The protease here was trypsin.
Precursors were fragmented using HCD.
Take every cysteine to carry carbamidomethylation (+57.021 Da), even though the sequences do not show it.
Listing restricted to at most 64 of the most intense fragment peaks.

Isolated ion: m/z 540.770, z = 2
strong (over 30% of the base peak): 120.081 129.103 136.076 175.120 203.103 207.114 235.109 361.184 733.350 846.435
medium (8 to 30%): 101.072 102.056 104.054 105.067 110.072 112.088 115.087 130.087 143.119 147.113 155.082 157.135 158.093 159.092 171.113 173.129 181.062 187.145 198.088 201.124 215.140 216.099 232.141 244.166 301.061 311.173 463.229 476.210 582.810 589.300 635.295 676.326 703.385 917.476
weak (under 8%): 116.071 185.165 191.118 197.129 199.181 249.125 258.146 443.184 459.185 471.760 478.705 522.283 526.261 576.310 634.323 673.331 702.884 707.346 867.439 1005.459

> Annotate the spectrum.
{"Imm-E": 102.056, "Imm-R-NH3": 112.088, "Imm-Y": 136.076, "int IG-CO": 143.119, "y1-NH3": 158.093, "int IG": 171.113, "int SL-CO": 173.129, "y1": 175.120, "int SL": 201.124, "a2": 207.114, "y2": 232.141, "b2": 235.109, "int IGS": 258.146, "y3": 361.184, "y4-NH3": 459.185, "y4": 476.210, "y5": 589.300, "y6": 676.326, "y7": 733.350, "y8": 846.435, "y9": 917.476}

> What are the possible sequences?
{"YAIGSLN(+0.98)EGR": 0.99}

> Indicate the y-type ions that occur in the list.
y1, y2, y3, y4, y5, y6, y7, y8 and y9.